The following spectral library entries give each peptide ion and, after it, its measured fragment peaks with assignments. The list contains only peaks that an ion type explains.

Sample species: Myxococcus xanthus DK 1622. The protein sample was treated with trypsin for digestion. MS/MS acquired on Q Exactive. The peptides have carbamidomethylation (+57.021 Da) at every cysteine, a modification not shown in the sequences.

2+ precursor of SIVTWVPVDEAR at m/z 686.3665
(102.056 33) <immonium E>
(159.092 301) <immonium W>
(169.134 46) <internal-VP-CO>
(173.128 790) <a(2)>
(175.119 153) <y(1)>
(183.113 58) <b(2)-H2O>
(197.128 125) <internal-VP>
(201.123 999) <b(2)>
(246.156 163) <y(2)>
(258.162 53) <internal-WV-CO>
(260.139 69) <internal-TW-CO>
(282.181 36) <b(3)-H2O>
(286.153 33) <internal-WV>
(288.134 209) <internal-TW>
(300.192 186) <b(3)>
(343.677 52) <y(6)²⁺>
(369.191 152) <internal-VTW-H2O>
(375.199 166) <y(3)>
(383.229 183) <b(4)-H2O>
(387.202 97) <internal-VTW>
(401.239 123) <b(4)>
(486.269 32) <internal-VTWV>
(559.321 31) <a(5)>
(569.310 134) <b(5)-H2O>
(587.316 31) <b(5)>
(668.370 41) <b(6)-H2O>
(669.314 75) <y(6)-NH3>
(785.414 592) <y(7)>
(971.493 385) <y(8)>
(1072.541 451) <y(9)>
(1171.607 149) <y(10)>
Certainty: 99%

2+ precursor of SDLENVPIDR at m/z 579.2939
(86.097 999) <immonium L/I>
(87.056 37) <immonium N>
(102.056 49) <immonium E>
(112.088 30) <immonium R-NH3>
(158.093 30) <y(1)-NH3>
(175.071 67) <a(2)>
(175.119 390) <y(1)>
(186.124 41) <internal-NV-CO>
(201.124 62) <internal-DL-CO>
(203.067 189) <b(2)>
(214.119 34) <internal-NV>
(215.139 69) <internal-LE-CO>
(226.082 32) <internal-EN-H2O>
(229.118 36) <internal-DL>
(243.134 125) <internal-LE>
(244.093 38) <internal-EN>
(290.146 47) <y(2)>
(298.141 35) <b(3)-H2O>
(316.150 97) <b(3)>
(357.178 72) <internal-LEN>
(427.184 33) <b(4)-H2O>
(445.194 49) <b(4)>
(483.257 73) <y(4)-NH3>
(500.283 800) <y(4)>
(542.210 32) <b(5)-NH3>
(559.240 30) <b(5)>
(599.351 150) <y(5)>
(658.309 51) <b(6)>
(713.395 365) <y(6)>
(824.429 46) <y(7)-H2O>
(825.414 32) <y(7)-NH3>
(842.436 236) <y(7)>
(955.522 35) <y(8)>
Certainty: 99%

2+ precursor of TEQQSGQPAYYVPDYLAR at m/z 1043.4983
(175.119 55) <y(1)>
(203.102 26) <a(2)>
(216.098 20) <internal-QS>
(231.097 71) <b(2)>
(240.097 61) <internal-EQ-H2O>
(246.158 35) <y(2)>
(257.124 95) <internal-QQ>
(258.108 23) <internal-EQ>
(273.119 51) <internal-QSG>
(341.147 24) <b(3)-H2O>
(344.156 20) <internal-QQS>
(359.156 74) <b(3)>
(359.240 38) <y(3)>
(401.177 68) <internal-QQSG>
(487.215 82) <b(4)>
(522.304 166) <y(4)>
(556.235 27) <b(5)-H2O>
(574.245 42) <b(5)>
(594.293 20) <internal-PAYYV>
(613.258 41) <b(6)-H2O>
(631.269 53) <b(6)>
(664.334 27) <y(11)²⁺>
(717.362 26) <y(6)-NH3>
(734.383 480) <y(6)>
(741.315 58) <b(7)-H2O>
(742.306 51) <b(7)-NH3>
(759.325 73) <b(7)>
(833.452 137) <y(7)>
(927.416 23) <b(9)>
(996.516 158) <y(8)>
(1159.582 105) <y(9)>
(1230.617 41) <y(10)>
(1327.670 999) <y(11)>
(1455.713 40) <y(12)>
(1512.745 130) <y(13)>
(1599.784 155) <y(14)>
(1727.851 25) <y(15)>
Certainty: 99%

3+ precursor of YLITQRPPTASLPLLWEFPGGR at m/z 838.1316
(175.119 180) <y(1)>
(183.149 278) <internal-LP-CO>
(199.181 85) <internal-LI-CO>
(211.144 423) <internal-LP>
(227.176 97) <internal-LI>
(249.160 720) <a(2)>
(277.155 635) <b(2)>
(324.228 195) <internal-LPL>
(369.189 122) <y(4)-NH3>
(386.215 417) <y(4)>
(527.284 159) <b(9)-NH3²⁺>
(533.283 526) <y(5)>
(586.316 192) <y(10)²⁺>
(605.836 101) <b(11)-H2O²⁺>
(614.837 110) <b(11)²⁺>
(775.448 152) <b(6)>
(848.404 958) <y(7)>
(952.525 177) <b(8)-NH3>
(961.489 446) <y(8)>
(1062.072 276) <y(19)²⁺>
(1074.571 155) <y(9)>
(1118.620 289) <y(20)²⁺>
(1119.118 437) <y(20)²⁺ isotope>
(1171.627 999) <y(10)>
(1210.662 93) <b(11)-H2O>
(1228.668 213) <b(11)>
(1313.757 315) <a(12)>
(1341.755 500) <b(12)>
Certainty: 99%

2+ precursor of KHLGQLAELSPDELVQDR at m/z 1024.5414
(175.119 976) <y(1)>
(223.154 114) <internal-HL-CO>
(248.149 65) <b(2)-H2O>
(251.150 357) <internal-HL>
(266.161 509) <b(2)>
(290.145 73) <y(2)>
(299.172 84) <internal-LGQ>
(361.235 123) <b(3)-H2O>
(379.244 448) <b(3)>
(418.205 115) <y(3)>
(517.273 90) <y(4)>
(564.327 312) <b(5)>
(649.414 87) <a(6)>
(677.411 374) <b(6)>
(748.445 314) <b(7)>
(759.404 538) <y(6)>
(877.484 294) <b(8)>
(960.492 825) <y(17)²⁺>
(971.475 466) <y(8)>
(990.566 295) <b(9)>
(1015.530 320) <parent-H2O²⁺>
(1058.511 763) <y(9)>
(1077.608 127) <b(10)>
(1171.599 531) <y(10)>
(1300.630 437) <y(11)>
(1371.673 771) <y(12)>
(1484.760 532) <y(13)>
(1612.854 80) <b(15)-H2O>
(1669.841 999) <y(15)>
(1782.924 717) <y(16)>
(1873.939 83) <b(17)>
Certainty: 99%

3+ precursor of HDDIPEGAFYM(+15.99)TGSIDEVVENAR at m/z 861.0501
(246.156 114) <y(2)>
(249.091 61) <internal-M(+15.99)T>
(253.093 145) <b(2)>
(311.105 85) <internal-YM(+15.99)>
(360.200 255) <y(3)>
(368.121 387) <b(3)>
(418.183 109) <b(8)²⁺>
(453.211 258) <a(4)>
(481.205 846) <b(4)>
(489.243 422) <y(4)>
(588.310 455) <y(5)>
(687.379 289) <y(6)>
(707.300 112) <b(6)>
(764.328 202) <b(7)>
(816.419 398) <y(7)>
(835.355 559) <b(8)>
(931.450 999) <y(8)>
(954.435 149) <a(9)>
(982.426 686) <b(9)>
(1044.530 362) <y(9)>
(1131.563 263) <y(10)>
(1145.487 278) <b(10)>
(1188.586 500) <y(11)>
(1289.633 366) <y(12)>
(1372.662 63) <y(13)-CH4SO>
(1436.666 114) <y(13)>
Certainty: 90%